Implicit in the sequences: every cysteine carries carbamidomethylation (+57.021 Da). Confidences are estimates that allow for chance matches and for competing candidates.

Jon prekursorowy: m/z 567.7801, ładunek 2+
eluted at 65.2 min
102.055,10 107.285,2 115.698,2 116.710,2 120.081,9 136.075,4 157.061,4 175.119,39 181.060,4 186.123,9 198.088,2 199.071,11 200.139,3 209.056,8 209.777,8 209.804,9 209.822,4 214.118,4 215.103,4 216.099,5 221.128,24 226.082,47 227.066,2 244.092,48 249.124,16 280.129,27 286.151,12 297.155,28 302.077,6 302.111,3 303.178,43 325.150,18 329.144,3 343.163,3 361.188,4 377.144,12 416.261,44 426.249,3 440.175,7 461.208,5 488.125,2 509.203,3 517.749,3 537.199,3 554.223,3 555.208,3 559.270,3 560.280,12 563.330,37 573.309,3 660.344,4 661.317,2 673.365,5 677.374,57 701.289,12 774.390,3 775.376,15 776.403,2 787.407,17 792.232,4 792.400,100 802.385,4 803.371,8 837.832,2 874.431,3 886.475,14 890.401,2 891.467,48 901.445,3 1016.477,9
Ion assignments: 102.055 [a1]; 120.081 [imm(F)]; 175.119 [y1]; 186.123 [NV-28 internal]; 214.118 [NV internal]; 215.103 [VD internal]; 216.099 [a2]; 226.082 [b2-18]; 227.066 [b2-17]; 244.092 [b2]; 286.151 [y2-17]; 303.178 [y2]; 325.150 [b3-18]; 329.144 [NVD internal]; 343.163 [b3]; 377.144 [DNF internal]; 416.261 [y3]; 440.175 [b4-18]; 554.223 [b5-18]; 555.208 [b5-17]; 559.270 [prec-17^2+]; 563.330 [y4]; 660.344 [y5-17]; 677.374 [y5]; 701.289 [b6-18]; 774.390 [y6-18]; 775.376 [y6-17]; 792.400 [y6]; 891.467 [y7]
Assignment: ENVDNFLQR
Confidence: high
Modifications: none
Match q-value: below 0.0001
Protein match: Cyclic-di-AMP phosphodiesterase (BSQ49_00060, A0A3Q8CJC5)
Protein positions: 550-558
Organism: Liquorilactobacillus hordei
Order not shown by the fragments: E1-N2

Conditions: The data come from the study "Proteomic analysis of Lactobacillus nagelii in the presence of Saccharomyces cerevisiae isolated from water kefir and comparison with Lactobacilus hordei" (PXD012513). Sample conditions: organism: Liquorilactobacillus hordei; strain: TMW 1.1822; material: whole culture cells; treatment: none (single culture); time: 10 hour; medium: water kefir medium. The digesting enzyme was trypsin. The measurements used Q Exactive HF as the mass spectrometer and HCD for fragmentation.